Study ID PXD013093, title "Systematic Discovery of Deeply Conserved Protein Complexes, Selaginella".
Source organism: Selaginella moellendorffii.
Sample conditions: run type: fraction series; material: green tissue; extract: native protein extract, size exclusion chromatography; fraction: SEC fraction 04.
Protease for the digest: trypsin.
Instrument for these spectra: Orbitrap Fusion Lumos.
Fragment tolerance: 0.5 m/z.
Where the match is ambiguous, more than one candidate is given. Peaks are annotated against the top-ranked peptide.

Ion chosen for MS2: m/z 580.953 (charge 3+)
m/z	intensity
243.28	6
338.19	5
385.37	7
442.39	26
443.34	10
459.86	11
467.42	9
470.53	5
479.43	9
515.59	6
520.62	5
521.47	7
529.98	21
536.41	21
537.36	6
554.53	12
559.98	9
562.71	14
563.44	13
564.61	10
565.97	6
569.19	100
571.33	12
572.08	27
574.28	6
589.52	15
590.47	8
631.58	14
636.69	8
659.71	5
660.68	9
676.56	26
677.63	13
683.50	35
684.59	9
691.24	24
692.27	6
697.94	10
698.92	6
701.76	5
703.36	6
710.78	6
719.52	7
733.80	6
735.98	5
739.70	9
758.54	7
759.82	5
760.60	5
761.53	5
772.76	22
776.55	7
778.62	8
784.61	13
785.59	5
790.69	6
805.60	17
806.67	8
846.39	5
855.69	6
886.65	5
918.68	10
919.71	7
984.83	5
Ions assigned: 536.41 y4, 683.50 y5, 784.61 y6, 855.69 y7, 571.33 b5, 886.65 b8, 479.43 b9^2, 529.98 b10^2, 537.36 y4+i, 684.59 y5+i, 785.59 y6+i
Best candidate: EKLEADAEATFDVFR
Estimated probability: 99%
Mods: none
Elemental formula: C77H117N19O27
Theoretical neutral mass: 1739.8366 Da
Intensity explained: 19%
Bond coverage: 5 of 14
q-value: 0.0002